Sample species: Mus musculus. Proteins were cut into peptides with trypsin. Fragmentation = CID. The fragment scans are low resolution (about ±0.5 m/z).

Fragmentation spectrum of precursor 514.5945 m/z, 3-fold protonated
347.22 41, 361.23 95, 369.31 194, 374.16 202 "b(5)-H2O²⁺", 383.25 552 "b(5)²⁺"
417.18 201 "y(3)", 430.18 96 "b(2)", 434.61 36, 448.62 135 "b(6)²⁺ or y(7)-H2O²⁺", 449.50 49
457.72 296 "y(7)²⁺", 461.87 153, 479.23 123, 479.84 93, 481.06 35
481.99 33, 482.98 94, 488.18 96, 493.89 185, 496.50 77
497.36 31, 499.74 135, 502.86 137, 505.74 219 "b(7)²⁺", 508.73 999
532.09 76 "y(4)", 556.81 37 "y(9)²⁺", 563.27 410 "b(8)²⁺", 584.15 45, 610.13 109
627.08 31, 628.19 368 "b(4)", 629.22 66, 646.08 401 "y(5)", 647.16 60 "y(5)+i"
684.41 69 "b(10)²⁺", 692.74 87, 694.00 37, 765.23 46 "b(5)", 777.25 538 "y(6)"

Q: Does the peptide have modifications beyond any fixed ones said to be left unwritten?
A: Yes, report a TMT 6/10/11-plex tag on the N-terminus.

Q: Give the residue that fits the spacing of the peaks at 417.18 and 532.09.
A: The gap equals 114.91 and corresponds to aspartate (D), which has a residue mass of 115.03.

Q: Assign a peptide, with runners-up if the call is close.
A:
  [+229.1629]-TVPTHMNDQNR, probability 99%